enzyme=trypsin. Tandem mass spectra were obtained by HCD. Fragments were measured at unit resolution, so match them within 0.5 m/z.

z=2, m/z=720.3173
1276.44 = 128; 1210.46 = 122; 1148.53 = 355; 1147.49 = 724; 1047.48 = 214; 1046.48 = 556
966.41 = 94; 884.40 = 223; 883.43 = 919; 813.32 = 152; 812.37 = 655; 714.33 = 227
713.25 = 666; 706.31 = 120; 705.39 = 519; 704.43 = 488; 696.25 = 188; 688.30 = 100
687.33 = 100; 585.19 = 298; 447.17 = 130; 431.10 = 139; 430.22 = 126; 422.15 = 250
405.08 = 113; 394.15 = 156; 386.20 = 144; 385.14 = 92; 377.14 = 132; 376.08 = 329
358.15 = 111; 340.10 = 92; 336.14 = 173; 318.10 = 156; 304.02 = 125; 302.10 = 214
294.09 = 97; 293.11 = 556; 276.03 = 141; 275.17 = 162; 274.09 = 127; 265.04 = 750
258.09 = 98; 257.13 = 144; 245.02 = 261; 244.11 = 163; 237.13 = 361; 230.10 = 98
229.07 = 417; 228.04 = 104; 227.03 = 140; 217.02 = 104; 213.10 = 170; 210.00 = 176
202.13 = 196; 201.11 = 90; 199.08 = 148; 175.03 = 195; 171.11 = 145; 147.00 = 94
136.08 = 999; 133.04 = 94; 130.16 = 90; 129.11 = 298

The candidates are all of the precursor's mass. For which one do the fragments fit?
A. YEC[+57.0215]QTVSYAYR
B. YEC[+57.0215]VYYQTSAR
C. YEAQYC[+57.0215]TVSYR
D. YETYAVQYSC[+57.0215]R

D, i.e. YETYAVQYSC[+57.0215]R.

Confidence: 0.99
Fragment matches: 175.03 [y1]; 265.04 [a2]; 275.17 [b2-H2O]; 293.11 [b2]; 318.10 [y2-NH3]; 376.08 [b3-H2O]; 394.15 [b3]; 405.08 [y3-NH3]; 422.15 [y3]; 585.19 [y4]; 696.25 [y5-NH3]; 713.25 [y5]; 714.33 [y5 iso1]; 812.37 [y6]; 813.32 [y6 iso1]; 883.43 [y7]; 884.40 [y7 iso1]; 1046.48 [y8]; 1047.48 [y8 iso1]; 1147.49 [y9]; 1148.53 [y9 iso1]; 1276.44 [y10]